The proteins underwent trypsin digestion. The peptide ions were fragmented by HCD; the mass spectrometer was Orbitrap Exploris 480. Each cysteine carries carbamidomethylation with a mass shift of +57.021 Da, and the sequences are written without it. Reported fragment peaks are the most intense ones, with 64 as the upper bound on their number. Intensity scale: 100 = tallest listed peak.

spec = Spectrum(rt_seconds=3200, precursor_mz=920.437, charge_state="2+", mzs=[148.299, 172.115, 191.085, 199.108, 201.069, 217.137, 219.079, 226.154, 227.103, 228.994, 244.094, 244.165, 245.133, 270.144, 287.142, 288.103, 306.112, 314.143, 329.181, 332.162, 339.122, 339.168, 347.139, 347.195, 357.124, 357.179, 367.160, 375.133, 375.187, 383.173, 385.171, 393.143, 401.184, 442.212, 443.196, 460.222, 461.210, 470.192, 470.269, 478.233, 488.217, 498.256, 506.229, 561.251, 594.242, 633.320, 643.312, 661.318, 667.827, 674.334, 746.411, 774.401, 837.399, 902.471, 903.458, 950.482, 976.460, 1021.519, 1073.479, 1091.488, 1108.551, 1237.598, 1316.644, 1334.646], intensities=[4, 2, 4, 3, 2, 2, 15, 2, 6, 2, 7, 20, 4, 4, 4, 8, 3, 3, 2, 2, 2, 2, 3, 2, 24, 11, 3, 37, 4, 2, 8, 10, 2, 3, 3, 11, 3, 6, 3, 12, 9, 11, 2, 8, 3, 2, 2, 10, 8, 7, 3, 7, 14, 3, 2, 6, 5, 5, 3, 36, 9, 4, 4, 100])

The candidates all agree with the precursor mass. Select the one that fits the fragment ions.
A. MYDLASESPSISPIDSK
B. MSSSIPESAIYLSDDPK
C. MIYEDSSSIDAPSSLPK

MSSSIPESAIYLSDDPK, labeled B. b and y ions matched: 0 for A, 14 for B and 2 for C.

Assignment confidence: confident, 99%
Annotated peaks: 1334.646 [y12]; 375.133 [b4-H2O]; 244.165 [y2]; 219.079 [b2]; 837.399 [y7]; 478.233 [a5]; 498.256 [internal PESAI]; 661.318 [internal PESAIY]; 393.143 [b4]; 1108.551 [y10]; 488.217 [b5-H2O]; 385.171 [internal PESA]; 288.103 [b3-H2O]; 561.251 [y5]; 667.827 [y12++]; 674.334 [y6]; 227.103 [internal PE]; 950.482 [y8]; 1021.519 [y9]; 191.085 [a2]; 1237.598 [y11]; 375.187 [internal SSSI]; 1316.644 [y12-H2O]; 199.108 [internal PE-CO]; 306.112 [b3]; 506.229 [b5]; 201.069 [b2-H2O]; 226.154 [y2-H2O]